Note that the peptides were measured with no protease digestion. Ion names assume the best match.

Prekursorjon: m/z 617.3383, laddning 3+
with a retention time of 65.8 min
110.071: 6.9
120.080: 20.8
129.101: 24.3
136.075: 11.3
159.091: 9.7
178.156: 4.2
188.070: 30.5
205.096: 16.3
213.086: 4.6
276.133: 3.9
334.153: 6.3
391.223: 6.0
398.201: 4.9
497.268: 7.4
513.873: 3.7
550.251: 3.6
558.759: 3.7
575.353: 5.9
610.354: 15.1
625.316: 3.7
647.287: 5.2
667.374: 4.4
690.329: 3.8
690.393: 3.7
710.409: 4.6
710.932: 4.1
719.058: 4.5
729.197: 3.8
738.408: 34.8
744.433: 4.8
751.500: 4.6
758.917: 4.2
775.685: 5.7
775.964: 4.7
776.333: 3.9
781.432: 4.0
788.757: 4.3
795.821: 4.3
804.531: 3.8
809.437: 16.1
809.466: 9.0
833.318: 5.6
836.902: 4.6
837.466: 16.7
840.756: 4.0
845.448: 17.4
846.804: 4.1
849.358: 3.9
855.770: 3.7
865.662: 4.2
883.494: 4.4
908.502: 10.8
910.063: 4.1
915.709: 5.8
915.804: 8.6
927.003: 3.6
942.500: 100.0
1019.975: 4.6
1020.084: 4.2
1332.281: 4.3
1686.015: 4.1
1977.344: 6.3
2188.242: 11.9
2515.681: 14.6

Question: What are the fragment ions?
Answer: y1 +W at 205.096, y2 +A at 276.133, y8 at 845.448, y9 +P at 942.500, y14 2+ at 758.917, b2 +FW at 334.153, b4 +KY at 625.316, b6 +LV at 837.466, b7 +A at 908.502, a6 at 809.466, internal PD at 213.086, internal PDGK at 398.201, internal PDGKV at 497.268, internal PDGKVI at 610.354, immonium F at 120.080, immonium Y at 136.075, immonium W at 159.091

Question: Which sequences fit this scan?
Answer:
* FWKYLVAPDGKVIGAW, probability 0.99

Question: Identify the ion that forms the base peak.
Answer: What appears at m/z 942.500 is y9, namely the last 9 residues (PDGKVIGAW), charge 1+.